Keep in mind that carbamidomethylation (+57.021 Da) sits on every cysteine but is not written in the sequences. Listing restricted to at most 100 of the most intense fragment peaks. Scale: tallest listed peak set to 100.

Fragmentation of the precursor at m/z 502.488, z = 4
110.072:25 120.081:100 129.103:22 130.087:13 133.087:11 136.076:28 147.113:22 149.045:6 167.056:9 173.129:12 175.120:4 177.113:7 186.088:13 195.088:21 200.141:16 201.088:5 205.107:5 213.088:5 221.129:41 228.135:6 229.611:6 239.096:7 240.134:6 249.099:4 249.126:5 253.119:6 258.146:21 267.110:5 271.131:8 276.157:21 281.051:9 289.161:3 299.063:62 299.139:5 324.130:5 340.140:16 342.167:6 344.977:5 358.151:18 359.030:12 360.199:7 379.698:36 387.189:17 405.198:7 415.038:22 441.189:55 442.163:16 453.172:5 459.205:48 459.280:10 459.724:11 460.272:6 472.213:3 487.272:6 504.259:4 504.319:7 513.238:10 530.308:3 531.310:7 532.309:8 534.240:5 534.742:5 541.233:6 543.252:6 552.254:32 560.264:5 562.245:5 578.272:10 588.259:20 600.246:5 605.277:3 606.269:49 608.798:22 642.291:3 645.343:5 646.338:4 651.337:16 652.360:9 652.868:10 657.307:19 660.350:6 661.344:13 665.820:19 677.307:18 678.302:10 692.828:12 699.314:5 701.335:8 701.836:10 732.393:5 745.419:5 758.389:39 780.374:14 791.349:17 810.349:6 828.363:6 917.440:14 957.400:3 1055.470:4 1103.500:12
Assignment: HGYTFANLGEHEFVEEK, 99%
Chemical formula: C91H127N23O29; Intensity explained: 62%; Neutral mass: 2005.923 Da
Interpreted peaks: 147.113 = y1, 276.157 = y2, 405.198 = y3, 651.337 = y5, 780.374 = y6, 917.440 = y7, 1103.500 = y9, 552.254 = y9(2+), 608.798 = y10(2+), 665.820 = y11(2+), 701.335 = y12(2+), 195.088 = b2, 358.151 = b3, 459.205 = b4, 606.269 = b5, 677.307 = b6, 791.349 = b7, 129.103 = y1-18, 130.087 = y1-17, 258.146 = y2-18, 387.189 = y3-18, 543.252 = y9-18(2+), 657.307 = y11-17(2+), 692.828 = y12-17(2+), 340.140 = b3-18, 441.189 = b4-18, 588.259 = b5-18, 605.277 = b11-18(2+), 578.272 = a5, 186.088 = internal-AN, 200.141 = internal-NL-28, 221.129 = internal-TF-28, 228.135 = internal-NL, 249.099 = internal-EH-18, 249.126 = internal-TF, 267.110 = internal-EH, 324.130 = internal-GEH, 453.172 = internal-GEHE, 110.072 = Imm-H, 120.081 = Imm-F, 136.076 = Imm-Y, 701.836 = y12(2+)+i

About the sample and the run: The sample was obtained from Homo sapiens. Method used for fragmentation: HCD.